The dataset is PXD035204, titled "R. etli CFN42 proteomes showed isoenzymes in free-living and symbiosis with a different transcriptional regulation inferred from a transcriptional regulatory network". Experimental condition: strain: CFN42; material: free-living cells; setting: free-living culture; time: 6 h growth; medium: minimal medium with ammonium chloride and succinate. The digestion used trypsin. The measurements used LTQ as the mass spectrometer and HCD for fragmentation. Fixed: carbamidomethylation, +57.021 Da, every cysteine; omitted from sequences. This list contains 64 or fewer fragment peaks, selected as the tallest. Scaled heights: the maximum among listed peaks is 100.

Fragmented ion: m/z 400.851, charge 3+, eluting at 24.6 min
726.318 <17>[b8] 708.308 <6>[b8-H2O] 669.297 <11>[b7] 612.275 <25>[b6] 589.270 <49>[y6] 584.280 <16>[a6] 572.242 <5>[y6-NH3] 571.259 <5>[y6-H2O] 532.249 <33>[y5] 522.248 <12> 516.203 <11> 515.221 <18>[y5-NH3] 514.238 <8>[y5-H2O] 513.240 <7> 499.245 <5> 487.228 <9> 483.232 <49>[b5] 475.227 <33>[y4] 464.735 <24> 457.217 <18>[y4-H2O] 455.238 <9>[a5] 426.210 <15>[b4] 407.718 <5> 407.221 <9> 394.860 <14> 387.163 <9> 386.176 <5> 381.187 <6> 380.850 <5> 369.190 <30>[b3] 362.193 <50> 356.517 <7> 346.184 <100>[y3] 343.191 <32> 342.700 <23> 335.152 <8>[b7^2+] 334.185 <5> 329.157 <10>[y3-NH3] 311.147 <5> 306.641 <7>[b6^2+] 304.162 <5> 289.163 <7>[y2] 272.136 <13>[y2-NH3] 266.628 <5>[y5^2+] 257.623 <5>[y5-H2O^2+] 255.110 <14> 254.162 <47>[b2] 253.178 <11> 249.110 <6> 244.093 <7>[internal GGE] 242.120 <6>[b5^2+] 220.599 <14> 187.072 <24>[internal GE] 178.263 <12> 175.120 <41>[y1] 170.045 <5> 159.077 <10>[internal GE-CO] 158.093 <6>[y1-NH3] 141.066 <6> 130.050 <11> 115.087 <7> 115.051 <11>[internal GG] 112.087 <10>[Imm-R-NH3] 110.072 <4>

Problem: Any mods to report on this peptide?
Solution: Yes: deamidation on N3.

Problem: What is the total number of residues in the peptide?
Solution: It has 12 residues.

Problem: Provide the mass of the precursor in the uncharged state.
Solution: It comes to 1199.531 Da, via (m/z − 1.00728) × 3.

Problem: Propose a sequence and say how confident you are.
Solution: RPN[Deamidated]GGEGGEGNR (very high, 98%)